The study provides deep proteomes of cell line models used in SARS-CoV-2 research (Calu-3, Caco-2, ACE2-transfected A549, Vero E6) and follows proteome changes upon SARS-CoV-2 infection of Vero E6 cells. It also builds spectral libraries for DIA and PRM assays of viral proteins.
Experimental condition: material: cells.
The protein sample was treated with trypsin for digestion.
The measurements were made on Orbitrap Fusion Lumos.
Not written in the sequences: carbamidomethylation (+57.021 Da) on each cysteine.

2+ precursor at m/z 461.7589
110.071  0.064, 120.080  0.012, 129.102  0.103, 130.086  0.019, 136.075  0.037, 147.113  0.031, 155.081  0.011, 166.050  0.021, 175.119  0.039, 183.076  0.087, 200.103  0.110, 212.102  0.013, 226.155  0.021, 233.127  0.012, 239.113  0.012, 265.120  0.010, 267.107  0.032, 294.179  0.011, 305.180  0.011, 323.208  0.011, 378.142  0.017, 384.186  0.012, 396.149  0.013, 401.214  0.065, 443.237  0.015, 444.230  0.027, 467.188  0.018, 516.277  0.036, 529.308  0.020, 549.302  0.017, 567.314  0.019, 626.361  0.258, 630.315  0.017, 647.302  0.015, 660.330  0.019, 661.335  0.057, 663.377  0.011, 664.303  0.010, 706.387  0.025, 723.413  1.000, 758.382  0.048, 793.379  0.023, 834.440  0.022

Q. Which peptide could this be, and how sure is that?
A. AQPPKPER
Confidence in the match: 98%

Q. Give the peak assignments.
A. 175.119 y1, 183.076 b2-NH3, 200.103 b2, 226.155 internal-PK, 323.208 internal-PPK, 384.186 y3-NH3, 401.214 y3, 529.308 y4, 549.302 internal-PPKPE, 626.361 y5, 706.387 y6-NH3, 723.413 y6, 834.440 y7-NH3

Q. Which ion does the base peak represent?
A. m/z 723.413 is assigned as y6, that is, the last 6 residues (PPKPER), charge 1+.

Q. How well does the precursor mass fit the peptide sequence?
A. That is an error of 0.0 ppm, since the calculated m/z is 461.7589.

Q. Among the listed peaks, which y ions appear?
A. y1, y3, y4, y5 and y6.

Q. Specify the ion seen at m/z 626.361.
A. The signal at m/z 626.361 corresponds to y5, namely the last 5 residues (PKPER), charge 1+.